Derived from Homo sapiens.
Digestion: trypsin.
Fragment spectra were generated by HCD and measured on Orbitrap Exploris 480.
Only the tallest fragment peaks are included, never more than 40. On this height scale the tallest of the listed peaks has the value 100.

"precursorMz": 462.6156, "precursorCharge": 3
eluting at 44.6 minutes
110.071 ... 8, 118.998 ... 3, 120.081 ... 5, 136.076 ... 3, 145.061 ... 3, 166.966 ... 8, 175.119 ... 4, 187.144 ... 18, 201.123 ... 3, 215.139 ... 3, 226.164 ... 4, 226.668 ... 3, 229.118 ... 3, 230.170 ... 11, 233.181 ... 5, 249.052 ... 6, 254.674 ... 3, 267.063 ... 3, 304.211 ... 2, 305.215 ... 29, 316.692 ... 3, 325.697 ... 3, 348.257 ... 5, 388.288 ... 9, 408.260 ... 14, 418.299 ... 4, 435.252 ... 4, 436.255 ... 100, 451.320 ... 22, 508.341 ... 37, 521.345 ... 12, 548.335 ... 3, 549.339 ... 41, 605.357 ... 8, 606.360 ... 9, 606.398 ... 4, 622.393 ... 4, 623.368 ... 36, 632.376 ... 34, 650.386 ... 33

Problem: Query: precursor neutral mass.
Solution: With 1.00728 as the proton mass, (m/z − 1.00728) × 3 = 1384.825 Da.

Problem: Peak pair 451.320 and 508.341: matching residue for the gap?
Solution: Subtraction gives 57.021, which matches the residue mass of glycine (G) (57.021).

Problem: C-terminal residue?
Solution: K, lysine.

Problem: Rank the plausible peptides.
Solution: (+304.21)-MITIDGK(+304.21)
Probability: 0.99
Other possibilities: nothing close

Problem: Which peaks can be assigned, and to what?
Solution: internal-IT-CO 187.14 | internal-ID-CO 201.12 | internal-IT 215.14 | y1^2 226.16 | internal-ID 229.12 | y2^2 254.67 | whole tag 305.22 | a1 408.26 | b1 436.26 | y1 451.32 | y2 508.34 | a2 521.35 | b2 549.34 | y3-H2O 605.36 | a3 622.39 | y3 623.37 | b3-H2O 632.38 | b3 650.39

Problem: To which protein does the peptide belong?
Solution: Ras-related protein Rab-2A (RAB2A, P61019), residues 47 to 53.